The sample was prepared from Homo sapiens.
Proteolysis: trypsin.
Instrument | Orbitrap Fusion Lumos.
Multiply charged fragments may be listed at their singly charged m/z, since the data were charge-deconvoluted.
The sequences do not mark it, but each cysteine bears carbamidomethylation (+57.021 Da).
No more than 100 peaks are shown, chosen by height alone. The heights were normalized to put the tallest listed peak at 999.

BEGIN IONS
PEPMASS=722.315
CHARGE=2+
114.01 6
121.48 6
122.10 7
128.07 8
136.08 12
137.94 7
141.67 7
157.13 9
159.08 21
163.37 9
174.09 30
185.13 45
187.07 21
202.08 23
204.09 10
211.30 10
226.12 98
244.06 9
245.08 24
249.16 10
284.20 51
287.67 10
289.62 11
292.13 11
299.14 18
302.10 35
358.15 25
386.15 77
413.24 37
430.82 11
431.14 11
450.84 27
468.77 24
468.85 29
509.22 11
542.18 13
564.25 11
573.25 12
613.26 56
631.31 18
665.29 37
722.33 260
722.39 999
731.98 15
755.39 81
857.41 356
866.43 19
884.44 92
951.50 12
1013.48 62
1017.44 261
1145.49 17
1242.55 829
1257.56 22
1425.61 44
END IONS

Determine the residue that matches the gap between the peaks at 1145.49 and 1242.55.
The interval measures 97.06 and matches proline (P), residue mass 97.05.

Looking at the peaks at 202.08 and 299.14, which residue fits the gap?
The step is 97.06; proline (P) has residue mass 97.05 and matches it.

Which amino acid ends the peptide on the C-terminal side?
That is arginine (R).

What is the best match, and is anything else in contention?
- NSPQCPESMEVR(+10.01), 0.99

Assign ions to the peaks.
  185.13 y1
  284.20 y2
  413.24 y3
  631.31 y5
  857.41 y7
  1017.44 y8
  509.22 y8++
  1145.49 y9
  573.25 y9++
  1242.55 y10
  665.29 y11++
  202.08 b2
  299.14 b3
  564.25 y9-H2O++
  613.26 y10-NH3++
  174.09 a2
  226.12 internal PQ
  386.15 internal PQC